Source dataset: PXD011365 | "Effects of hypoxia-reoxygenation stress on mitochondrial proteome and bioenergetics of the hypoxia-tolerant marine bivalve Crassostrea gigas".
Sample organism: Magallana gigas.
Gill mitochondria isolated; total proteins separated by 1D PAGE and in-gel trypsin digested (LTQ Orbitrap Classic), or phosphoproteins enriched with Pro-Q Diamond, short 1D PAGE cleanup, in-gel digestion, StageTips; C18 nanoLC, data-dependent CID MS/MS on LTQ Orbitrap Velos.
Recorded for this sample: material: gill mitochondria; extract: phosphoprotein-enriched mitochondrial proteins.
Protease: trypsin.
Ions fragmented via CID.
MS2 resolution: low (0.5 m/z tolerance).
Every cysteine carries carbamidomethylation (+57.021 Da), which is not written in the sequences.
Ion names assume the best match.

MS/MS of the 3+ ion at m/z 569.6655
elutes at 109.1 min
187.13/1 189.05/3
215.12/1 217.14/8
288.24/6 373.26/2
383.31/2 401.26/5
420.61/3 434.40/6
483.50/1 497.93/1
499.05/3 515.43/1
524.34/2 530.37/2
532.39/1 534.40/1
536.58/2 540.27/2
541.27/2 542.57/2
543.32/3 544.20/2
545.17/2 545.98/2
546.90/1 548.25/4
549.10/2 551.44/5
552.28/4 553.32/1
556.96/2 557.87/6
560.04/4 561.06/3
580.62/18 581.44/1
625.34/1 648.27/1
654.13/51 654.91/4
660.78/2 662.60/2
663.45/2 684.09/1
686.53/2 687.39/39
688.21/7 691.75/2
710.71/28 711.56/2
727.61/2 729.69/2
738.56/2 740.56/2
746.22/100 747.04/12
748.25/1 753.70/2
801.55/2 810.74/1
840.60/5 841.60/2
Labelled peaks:
840.60,y8
499.05,y9^2 +R
580.62,y10^2 +Y
654.13,y11^2 +F
710.71,y12^2 +L
746.22,y13^2 +A
217.14,b2 +SE
288.24,b3 +A
548.25,b5 +LF
434.40,b7^2 +YR
189.05,a2
373.26,a4
549.10,b5 13C
841.60,y8 13C
Top candidate: SEALFYRPVLLTGIK
Reliability: very strong, 99%
Runners-up: -
Mods: none; Elemental formula: C81H131N19O21; Calculated monoisotopic mass: 1705.9767 Da; Mass error: -1.2 ppm; Share of listed intensity explained: 60%; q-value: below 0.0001; Precursor neutral mass: 1705.975 Da